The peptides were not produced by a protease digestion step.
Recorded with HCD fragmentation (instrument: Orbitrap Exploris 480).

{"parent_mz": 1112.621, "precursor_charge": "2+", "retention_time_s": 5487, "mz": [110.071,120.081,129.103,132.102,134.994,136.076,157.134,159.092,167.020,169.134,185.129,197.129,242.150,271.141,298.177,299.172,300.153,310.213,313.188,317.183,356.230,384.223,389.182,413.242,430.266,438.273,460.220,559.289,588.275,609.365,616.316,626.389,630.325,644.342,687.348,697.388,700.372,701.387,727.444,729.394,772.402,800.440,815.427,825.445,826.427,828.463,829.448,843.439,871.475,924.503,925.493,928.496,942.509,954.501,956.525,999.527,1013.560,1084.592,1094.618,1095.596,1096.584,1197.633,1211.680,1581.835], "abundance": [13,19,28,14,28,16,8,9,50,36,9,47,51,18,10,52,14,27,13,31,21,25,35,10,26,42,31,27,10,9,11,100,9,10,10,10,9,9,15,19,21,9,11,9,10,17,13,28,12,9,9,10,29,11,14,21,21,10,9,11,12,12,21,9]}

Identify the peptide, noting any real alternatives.
1. ALAGAPYQAVGLVQGTTPVLQGL | 0.99

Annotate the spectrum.
132.10 = y1, 317.18 = y3, 430.27 = y4, 626.39 = y6, 1013.56 = y10, 185.13 = b2, 313.19 = b4, 384.22 = b5, 644.34 = b7, 772.40 = b8, 843.44 = b9, 942.51 = b10, 999.53 = b11, 1211.68 = b13, 299.17 = y3-H2O, 300.15 = y3-NH3, 413.24 = y4-NH3, 609.37 = y6-NH3, 924.50 = b10-H2O, 1581.84 = b17-NH3, 157.13 = a2, 356.23 = a5, 242.15 = internal LAG, 298.18 = internal TPV, 310.21 = internal PVL, 389.18 = internal PYQ, 438.27 = internal PVLQ, 460.22 = internal APYQ, 559.29 = internal PYQAV, 136.08 = immonium Y

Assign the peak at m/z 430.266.
The identity of the m/z 430.266 peak is y4: the last 4 residues (LQGL), charge 1+.

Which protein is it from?
D-3-phosphoglycerate dehydrogenase (PHGDH, O43175, Homo sapiens), residues 426 to 448.